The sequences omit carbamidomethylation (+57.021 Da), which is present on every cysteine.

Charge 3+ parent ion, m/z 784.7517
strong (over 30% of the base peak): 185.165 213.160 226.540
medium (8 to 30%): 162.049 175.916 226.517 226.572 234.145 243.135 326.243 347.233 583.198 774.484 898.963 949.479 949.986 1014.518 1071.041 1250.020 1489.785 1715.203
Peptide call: VIIETCFLTDEEKVAASVISK
Probability correct: 0.90
Alternatives: none close
Modified residues: only the fixed ones
Mass error: +1.6 ppm
Share of listed intensity explained: 58%
Backbone bonds with an ion: 8 of 20
Taxon: Fervidobacterium gondwanense
Order not shown by the fragments: V1-I2, C6-F7, L8-K13, V14-V18, S20-K21
Ion assignments: {"a2": 185.165, "b2": 213.160, "y17²⁺ isotope": 949.986, "y2": 234.145, "internal IE": 243.135, "y17²⁺": 949.479, "y16²⁺": 898.963, "y3": 347.233, "b3": 326.243, "y14": 1489.785, "y8": 774.484}

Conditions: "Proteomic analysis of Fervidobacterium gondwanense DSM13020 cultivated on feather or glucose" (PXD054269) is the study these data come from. This sample is of Fervidobacterium gondwanense DSM 13020 origin. Conditions of this sample: strain: DSM 13020; genome: CP126501. Digestion was done with trypsin. Mass spectrometer used: Orbitrap Exploris 480.